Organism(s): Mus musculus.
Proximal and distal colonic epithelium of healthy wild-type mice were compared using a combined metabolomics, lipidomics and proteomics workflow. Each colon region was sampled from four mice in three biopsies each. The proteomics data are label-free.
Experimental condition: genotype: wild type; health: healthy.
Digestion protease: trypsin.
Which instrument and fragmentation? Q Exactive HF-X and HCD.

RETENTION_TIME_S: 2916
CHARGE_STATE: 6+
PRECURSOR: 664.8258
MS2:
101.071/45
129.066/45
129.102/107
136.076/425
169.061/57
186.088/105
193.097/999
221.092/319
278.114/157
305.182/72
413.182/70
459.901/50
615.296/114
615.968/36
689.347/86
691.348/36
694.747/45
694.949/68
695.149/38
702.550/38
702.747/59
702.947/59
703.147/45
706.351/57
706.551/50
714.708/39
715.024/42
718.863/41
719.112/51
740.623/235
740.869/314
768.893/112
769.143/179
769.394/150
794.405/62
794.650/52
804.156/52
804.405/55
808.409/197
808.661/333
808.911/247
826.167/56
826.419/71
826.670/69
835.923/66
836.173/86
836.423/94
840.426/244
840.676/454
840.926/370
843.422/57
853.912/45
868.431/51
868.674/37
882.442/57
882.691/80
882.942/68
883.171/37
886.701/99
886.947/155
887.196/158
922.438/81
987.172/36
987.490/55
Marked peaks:
  305.182 y3 +ASK
  689.347 y13^2
  459.901 y13^3
  853.912 y16^2 +EEA
  922.438 y17^2 +H
  615.296 y17^3
  843.422 y24^3
  221.092 b2 +GY
  278.114 b3 +G
  129.102 y1-H2O
  193.097 a2
  186.088 internal-GAG
  101.071 immonium Q
  136.076 immonium Y
Leading candidate: GYGYGQGAGTLSTDKGESLGIKHEEAPGHRPTTNPN[Deamidated]ASK 40%; GYGYGQGAGTLSTDKGESLGIKHEEAPGHRPTTN[Deamidated]PNASK 15%; anything else 45%
Same sequence; the site is what is uncertain.
Measured neutral mass: 3982.911 Da